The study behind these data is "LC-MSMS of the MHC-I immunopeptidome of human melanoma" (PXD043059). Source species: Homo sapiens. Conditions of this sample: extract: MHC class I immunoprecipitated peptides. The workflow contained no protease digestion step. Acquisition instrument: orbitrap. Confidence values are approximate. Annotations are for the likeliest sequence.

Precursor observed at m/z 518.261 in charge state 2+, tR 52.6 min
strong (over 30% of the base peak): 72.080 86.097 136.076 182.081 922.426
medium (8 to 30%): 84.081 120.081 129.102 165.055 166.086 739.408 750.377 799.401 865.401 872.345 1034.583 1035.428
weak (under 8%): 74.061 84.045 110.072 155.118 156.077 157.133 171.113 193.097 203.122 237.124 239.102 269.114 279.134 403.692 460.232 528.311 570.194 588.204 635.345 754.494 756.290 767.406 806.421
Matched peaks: y1 182.081, y2 269.114, y5 635.345, y6 750.377, y7 865.401, y8 922.426, b2 171.113, b5 2+ 279.134, b7 767.406, a7 739.408, imm(L/I) 86.097, imm(Y) 136.076
ID: IGDDRPISY, probability 99%
Modifications: none; Intensity explained: 57%; Bonds covered: 7 of 8